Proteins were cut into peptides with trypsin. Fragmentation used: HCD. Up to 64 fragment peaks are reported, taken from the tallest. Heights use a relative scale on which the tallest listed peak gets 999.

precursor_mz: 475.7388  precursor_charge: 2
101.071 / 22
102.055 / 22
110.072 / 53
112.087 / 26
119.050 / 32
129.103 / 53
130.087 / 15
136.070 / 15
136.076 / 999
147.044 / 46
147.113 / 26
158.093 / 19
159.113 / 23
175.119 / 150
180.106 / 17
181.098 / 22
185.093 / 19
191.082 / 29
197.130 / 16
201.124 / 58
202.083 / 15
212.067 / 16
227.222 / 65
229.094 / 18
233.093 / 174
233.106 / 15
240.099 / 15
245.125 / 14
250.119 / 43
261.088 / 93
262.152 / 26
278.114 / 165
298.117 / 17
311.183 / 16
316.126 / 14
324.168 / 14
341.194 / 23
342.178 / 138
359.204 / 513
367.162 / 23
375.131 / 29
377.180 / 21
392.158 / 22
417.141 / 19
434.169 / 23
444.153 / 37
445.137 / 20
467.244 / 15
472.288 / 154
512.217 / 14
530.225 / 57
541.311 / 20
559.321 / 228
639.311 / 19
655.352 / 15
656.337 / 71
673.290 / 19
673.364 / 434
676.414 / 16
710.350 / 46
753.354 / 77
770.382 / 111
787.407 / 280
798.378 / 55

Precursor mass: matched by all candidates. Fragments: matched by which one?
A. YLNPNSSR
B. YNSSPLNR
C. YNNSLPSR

Result: C, YNNSLPSR.

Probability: 0.99
Fragment matches: {"imm(R-NH3)": 112.087, "imm(Y)": 136.076, "y1-NH3": 158.093, "y1": 175.119, "internal PS": 185.093, "internal SL": 201.124, "internal NS": 202.083, "internal NN": 229.094, "y2-NH3": 245.125, "a2": 250.119, "b2-NH3": 261.088, "y2": 262.152, "b2": 278.114, "internal NNS-H2O": 298.117, "internal NNS": 316.126, "y3-H2O": 341.194, "y3-NH3": 342.178, "y3": 359.204, "b3-NH3": 375.131, "b3": 392.158, "y4": 472.288, "y5-H2O": 541.311, "y5": 559.321, "y6-H2O": 655.352, "y6-NH3": 656.337, "y6": 673.364, "y7-NH3": 770.382, "y7": 787.407}